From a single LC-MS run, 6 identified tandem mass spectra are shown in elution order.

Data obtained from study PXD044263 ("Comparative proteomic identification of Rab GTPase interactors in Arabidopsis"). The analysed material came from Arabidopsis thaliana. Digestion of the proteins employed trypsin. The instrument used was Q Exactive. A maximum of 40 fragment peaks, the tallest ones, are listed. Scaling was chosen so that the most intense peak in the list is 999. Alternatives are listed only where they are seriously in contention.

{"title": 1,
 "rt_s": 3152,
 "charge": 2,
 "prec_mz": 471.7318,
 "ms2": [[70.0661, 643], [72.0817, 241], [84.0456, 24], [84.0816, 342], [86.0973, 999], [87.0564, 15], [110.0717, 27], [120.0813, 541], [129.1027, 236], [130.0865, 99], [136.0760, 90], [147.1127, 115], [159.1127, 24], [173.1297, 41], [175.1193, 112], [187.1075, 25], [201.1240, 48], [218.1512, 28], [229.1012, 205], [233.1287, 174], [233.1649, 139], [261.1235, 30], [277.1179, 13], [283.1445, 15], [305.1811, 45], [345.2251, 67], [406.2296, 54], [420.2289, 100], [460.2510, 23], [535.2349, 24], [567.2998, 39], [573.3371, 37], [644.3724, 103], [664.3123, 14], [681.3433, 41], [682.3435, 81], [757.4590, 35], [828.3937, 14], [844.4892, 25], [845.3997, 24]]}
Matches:
1. PYFETSAK: 90%
Identified fragments: 147.1127: y(1) | 218.1512: y(2) | 305.1811: y(3) | 406.2296: y(4) | 682.3435: y(6) | 845.3997: y(7) | 261.1235: b(2) | 129.1027: y(1)-H2O | 130.0865: y(1)-NH3 | 201.1240: y(2)-NH3 | 233.1287: a(2) | 277.1179: internal-FE | 70.0661: P immonium | 84.0456: E-H2O immonium | 84.0816: K-NH3 immonium | 120.0813: F immonium | 136.0760: Y immonium

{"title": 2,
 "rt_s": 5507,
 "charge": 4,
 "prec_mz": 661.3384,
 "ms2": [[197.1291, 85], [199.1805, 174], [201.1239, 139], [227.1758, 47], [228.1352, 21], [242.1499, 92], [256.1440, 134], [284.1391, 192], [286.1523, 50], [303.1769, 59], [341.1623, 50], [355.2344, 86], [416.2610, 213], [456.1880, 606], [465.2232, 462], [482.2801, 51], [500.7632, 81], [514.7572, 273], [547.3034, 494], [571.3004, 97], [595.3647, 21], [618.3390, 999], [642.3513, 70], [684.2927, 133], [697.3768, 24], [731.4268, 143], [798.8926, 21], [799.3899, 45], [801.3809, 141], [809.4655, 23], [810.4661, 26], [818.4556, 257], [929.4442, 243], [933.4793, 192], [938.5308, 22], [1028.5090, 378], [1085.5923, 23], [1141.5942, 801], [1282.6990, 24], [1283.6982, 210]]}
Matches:
1. [+26.0157]-LGLC[+57.0215]HGHQVIPWGDLDSLAMLQR: 90%
Identified fragments: 303.1769: y(2) | 416.2610: y(3) | 547.3034: y(4) | 618.3390: y(5) | 731.4268: y(6) | 818.4556: y(7) | 933.4793: y(8) | 197.1291: b(2) | 801.3809: b(7) | 929.4442: b(8) | 465.2232: b(8)²⁺ | 1028.5090: b(9) | 514.7572: b(9)²⁺ | 1141.5942: b(10) | 571.3004: b(10)²⁺ | 798.8926: b(14)²⁺ | 286.1523: y(2)-NH3 | 201.1239: internal-SL | 228.1352: internal-QV | 242.1499: internal-LQ | 256.1440: internal-PW-CO | 284.1391: internal-PW | 341.1623: internal-PWG | 456.1880: internal-PWGD

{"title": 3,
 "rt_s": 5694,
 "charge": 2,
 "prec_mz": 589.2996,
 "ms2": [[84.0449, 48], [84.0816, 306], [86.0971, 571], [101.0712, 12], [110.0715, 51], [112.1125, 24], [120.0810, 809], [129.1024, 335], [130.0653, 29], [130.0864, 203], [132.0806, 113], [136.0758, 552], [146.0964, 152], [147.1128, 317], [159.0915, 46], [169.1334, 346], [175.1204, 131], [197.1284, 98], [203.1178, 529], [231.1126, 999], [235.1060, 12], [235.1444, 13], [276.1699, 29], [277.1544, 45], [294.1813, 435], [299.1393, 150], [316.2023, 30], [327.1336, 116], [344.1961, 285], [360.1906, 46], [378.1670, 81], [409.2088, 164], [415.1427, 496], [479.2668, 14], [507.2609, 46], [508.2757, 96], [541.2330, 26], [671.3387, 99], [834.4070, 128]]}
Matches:
1. [+26.0157]-FGLYYVDFK: 85%
Identified fragments: 147.1128: y(1) | 294.1813: y(2) | 409.2088: y(3) | 508.2757: y(4) | 671.3387: y(5) | 834.4070: y(6) | 231.1126: b(2) | 344.1961: b(3) | 507.2609: b(4) | 129.1024: y(1)-H2O | 130.0864: y(1)-NH3 | 276.1699: y(2)-H2O | 277.1544: y(2)-NH3 | 146.0964: a(1) | 203.1178: a(2) | 316.2023: a(3) | 479.2668: a(4) | 299.1393: internal-YY-CO | 327.1336: internal-YY | 378.1670: internal-YVD | 541.2330: internal-YYVD | 84.0816: K-NH3 immonium | 86.0971: L/I immonium | 120.0810: F immonium | 136.0758: Y immonium

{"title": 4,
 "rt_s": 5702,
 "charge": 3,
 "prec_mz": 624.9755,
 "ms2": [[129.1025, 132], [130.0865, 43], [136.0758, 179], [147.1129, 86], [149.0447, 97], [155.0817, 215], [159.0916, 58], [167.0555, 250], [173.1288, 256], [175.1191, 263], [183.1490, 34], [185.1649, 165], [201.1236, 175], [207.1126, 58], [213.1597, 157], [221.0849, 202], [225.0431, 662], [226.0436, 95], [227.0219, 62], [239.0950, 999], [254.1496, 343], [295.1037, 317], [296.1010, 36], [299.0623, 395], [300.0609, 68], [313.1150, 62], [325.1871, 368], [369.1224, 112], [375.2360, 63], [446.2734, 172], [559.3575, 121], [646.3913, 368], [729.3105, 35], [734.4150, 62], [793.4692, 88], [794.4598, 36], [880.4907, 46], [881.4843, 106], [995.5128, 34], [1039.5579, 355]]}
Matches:
1. [+26.0157]-AGVAFGSFDDSFSLASLR: 90%
Identified fragments: 175.1191: y(1) | 375.2360: y(3) | 446.2734: y(4) | 559.3575: y(5) | 646.3913: y(6) | 880.4907: y(8) | 995.5128: y(9) | 155.0817: b(2) | 254.1496: b(3) | 325.1871: b(4)

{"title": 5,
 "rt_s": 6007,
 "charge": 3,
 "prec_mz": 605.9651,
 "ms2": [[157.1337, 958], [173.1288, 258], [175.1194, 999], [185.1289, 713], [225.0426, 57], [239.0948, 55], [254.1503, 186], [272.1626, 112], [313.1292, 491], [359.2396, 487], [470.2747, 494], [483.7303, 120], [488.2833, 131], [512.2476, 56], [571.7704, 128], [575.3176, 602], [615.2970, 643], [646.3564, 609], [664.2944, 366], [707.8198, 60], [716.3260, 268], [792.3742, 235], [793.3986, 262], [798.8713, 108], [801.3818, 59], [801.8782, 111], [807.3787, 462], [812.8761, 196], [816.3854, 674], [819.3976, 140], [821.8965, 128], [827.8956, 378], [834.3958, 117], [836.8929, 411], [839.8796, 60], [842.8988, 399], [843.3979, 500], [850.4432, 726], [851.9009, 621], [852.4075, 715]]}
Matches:
1. IASISDVIEGFASEALR + a calcium ion in place of two protons (+37.947 Da) (site open): 90%
Identified fragments: 175.1194: y(1) | 359.2396: y(3) | 488.2833: y(4) | 575.3176: y(5) | 646.3564: y(6) | 850.4432: y(8) | 615.2970: y(11)²⁺ | 716.3260: y(13)²⁺ | 816.3854: y(15)²⁺ | 851.9009: y(16)²⁺ | 185.1289: b(2) | 272.1626: b(3) | 470.2747: y(4)-H2O | 664.2944: y(12)-NH3²⁺ | 707.8198: y(13)-NH3²⁺ | 807.3787: y(15)-H2O²⁺ | 842.8988: y(16)-H2O²⁺ | 843.3979: y(16)-NH3²⁺ | 254.1503: b(3)-H2O | 157.1337: a(2) | 852.4075: y(16)²⁺ iso1

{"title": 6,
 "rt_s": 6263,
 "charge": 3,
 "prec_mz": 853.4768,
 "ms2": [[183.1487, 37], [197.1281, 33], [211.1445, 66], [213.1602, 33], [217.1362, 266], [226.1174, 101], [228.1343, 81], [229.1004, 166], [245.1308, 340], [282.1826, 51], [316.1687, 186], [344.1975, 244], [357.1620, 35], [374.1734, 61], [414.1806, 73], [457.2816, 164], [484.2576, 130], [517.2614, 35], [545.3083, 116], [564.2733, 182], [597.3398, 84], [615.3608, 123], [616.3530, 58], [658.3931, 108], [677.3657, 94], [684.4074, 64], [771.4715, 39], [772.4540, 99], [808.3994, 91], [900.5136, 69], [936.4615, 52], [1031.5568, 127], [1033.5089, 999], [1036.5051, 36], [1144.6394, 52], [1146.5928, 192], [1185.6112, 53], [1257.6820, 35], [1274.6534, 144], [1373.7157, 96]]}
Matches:
1. IMAISVIPFVIVQLPQMLGSTSGR isolated at M+1: 90%
Identified fragments: 564.2733: y(6) | 677.3657: y(7) | 808.3994: y(8) | 936.4615: y(9) | 1033.5089: y(10) | 517.2614: y(10)²⁺ | 1146.5928: y(11) | 1274.6534: y(12) | 1373.7157: y(13) | 245.1308: b(2) | 316.1687: b(3) | 615.3608: b(6) | 597.3398: b(6)-H2O | 217.1362: a(2) | 183.1487: internal-IP-CO | 211.1445: internal-IP | 213.1602: internal-VI | 226.1174: internal-PQ | 228.1343: internal-VQ | 344.1975: internal-PFV | 357.1620: internal-PQM | 457.2816: internal-VIPF | 684.4074: internal-PFVIVQ